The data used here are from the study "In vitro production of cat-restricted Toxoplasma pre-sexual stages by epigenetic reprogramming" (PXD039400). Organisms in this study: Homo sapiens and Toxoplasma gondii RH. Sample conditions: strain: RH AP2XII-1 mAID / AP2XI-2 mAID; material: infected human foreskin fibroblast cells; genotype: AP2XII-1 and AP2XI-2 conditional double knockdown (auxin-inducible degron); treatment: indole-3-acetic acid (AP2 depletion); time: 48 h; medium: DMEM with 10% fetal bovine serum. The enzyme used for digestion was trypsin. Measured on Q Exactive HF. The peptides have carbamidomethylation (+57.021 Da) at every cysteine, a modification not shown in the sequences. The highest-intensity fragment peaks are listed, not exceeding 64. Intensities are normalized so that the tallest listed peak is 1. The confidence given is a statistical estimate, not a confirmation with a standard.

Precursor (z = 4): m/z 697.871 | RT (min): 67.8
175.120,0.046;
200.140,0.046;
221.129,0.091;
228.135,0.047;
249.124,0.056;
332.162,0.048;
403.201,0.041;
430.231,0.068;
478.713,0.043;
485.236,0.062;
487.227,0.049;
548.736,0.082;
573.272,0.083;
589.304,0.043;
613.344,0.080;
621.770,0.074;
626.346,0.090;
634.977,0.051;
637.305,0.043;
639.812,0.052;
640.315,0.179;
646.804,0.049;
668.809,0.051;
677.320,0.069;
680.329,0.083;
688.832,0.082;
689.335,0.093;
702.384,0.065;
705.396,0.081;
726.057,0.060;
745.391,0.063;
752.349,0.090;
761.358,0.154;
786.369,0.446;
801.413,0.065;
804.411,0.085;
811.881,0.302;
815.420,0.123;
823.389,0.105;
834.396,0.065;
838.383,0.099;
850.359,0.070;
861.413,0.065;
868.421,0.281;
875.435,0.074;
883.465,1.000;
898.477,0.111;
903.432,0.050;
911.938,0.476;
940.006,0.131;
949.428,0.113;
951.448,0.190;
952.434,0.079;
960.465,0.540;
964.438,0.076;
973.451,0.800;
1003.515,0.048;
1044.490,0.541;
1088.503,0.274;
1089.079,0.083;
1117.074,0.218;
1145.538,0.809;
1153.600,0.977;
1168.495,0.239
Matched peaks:
m/z 175.120: y_1 +R
m/z 898.477: y_9
m/z 1153.600: y_12 +PTG
m/z 705.396: y_14^2+ +KK
m/z 883.465: y_18^2+
m/z 940.006: y_19^2+ +L
m/z 726.057: y_22^3+ +PEA
m/z 1117.074: y_23^2+ +G
m/z 228.135: b_2 +NL
m/z 745.391: b_16-18^2+
m/z 200.140: a_2
m/z 485.236: internal-PSGDK
Top candidate: NLGVTAGPEALPSGDKKPTGPAAENGLAR [0.90]
Elemental formula: C119H198N36O41; Intensity explained: 26%; Bonds covered: 9 of 28; Protein's organism: Toxoplasma gondii; Observed mass: 2787.455 Da; Order not fixed by the main ion series: N1-L2, G3-A6, P8-A10, P12-D15, P18-G20, P21-A28